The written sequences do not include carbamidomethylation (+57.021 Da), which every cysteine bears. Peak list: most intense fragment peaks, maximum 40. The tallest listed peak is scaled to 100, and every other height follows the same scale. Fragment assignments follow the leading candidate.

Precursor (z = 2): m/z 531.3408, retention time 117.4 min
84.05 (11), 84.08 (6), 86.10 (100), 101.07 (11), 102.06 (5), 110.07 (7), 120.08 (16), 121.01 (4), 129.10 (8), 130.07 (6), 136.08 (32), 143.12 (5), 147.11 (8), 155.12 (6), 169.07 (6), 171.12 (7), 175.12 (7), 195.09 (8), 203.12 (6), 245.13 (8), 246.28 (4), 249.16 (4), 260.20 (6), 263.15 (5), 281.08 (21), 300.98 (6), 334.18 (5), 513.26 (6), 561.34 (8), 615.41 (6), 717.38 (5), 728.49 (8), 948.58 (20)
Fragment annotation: 147.11: y1 +K, 260.20: y2 +L, 615.41: y5 +ELL, 728.49: y6 +L, 948.58: y8 +GY, 171.12: b2 +IG, 334.18: b3 +Y, 129.10: y1-18, 84.05: imm. E-18, 84.08: imm. K-17, 86.10: imm. L/I, 102.06: imm. E, 136.08: imm. Y
Sequences that fit: {"IGYLELLLK": "99%"}
Modified residues: none
Molecular formula: C52H88N10O13
Error: +13.0 ppm
Taxon: Homo sapiens
Order not fixed by the main ion series: E5-L7

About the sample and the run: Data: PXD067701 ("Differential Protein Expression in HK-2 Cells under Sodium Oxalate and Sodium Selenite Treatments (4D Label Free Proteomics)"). In terms of species, the sample is from Homo sapiens. Sample details: strain: HK-2; material: cells. Digest: trypsin. Acquisition: HCD on Q Exactive.